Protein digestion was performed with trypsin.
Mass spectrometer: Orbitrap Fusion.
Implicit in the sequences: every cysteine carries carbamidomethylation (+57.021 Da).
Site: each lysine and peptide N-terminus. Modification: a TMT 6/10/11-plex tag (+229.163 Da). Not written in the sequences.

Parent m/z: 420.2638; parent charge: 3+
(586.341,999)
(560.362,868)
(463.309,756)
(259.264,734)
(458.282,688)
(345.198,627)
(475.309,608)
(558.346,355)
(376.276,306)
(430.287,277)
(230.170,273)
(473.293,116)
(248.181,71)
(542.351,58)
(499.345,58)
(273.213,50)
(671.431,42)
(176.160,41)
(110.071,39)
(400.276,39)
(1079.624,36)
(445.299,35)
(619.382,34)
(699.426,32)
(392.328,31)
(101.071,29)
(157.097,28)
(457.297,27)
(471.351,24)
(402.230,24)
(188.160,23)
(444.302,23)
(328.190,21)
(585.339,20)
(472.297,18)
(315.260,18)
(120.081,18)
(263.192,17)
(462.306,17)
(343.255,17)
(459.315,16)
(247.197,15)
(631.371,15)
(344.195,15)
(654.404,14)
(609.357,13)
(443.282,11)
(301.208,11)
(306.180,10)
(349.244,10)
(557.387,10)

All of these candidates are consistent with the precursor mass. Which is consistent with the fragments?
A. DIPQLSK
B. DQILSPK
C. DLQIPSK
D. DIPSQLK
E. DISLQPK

C - DLQIPSK. Matched ions (b and y): 4 for A, 5 for B, 7 for C, 3 for D and 3 for E.

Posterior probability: 99%
Ions assigned: y1 376.276; y2 463.309; y3 560.362; b1 345.198; b2 458.282; b3 586.341; b4 699.426; y2-H2O 445.299; y3-H2O 542.351; a2 430.287; a3 558.346; a4 671.431; immonium Q 101.071; tag ion 230.170